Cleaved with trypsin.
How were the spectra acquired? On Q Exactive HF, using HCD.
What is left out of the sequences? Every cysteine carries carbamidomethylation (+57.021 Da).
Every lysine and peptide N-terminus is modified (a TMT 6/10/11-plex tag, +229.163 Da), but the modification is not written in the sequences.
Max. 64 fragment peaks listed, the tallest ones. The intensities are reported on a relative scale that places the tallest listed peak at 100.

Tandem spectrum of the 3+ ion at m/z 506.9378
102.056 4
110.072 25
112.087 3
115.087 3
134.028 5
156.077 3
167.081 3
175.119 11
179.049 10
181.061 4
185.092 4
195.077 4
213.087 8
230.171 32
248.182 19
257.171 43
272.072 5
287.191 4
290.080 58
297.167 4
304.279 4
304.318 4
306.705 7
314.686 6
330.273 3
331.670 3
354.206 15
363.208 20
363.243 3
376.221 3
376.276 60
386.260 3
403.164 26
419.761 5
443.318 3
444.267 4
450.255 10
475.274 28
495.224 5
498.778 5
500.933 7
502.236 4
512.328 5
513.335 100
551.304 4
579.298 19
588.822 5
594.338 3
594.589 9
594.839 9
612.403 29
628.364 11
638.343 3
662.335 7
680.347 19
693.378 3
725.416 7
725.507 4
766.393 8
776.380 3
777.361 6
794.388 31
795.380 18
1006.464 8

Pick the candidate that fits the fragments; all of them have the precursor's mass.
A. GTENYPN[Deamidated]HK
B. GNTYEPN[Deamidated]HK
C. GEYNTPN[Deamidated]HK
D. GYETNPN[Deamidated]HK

D, namely GYETNPN[Deamidated]HK.

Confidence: 99%
Peak annotations:
  513.335 y2
  376.276 y1
  257.171 y2^2+
  230.171 intact tag
  794.388 b5
  110.072 imm. H
  363.208 y4^2+
  680.347 b4
  579.298 b3
  628.364 y3
  450.255 b2
  766.393 a5
  213.087 int PN[Deamidated]
  1006.464 b7
  662.335 b4-18
  725.416 y4
  500.933 prec-18^3+
  777.361 b5-17
  314.686 y3^2+
  102.056 imm. E
  287.191 b1
  551.304 a3
  185.092 int PN[Deamidated]-28
  776.380 b5-18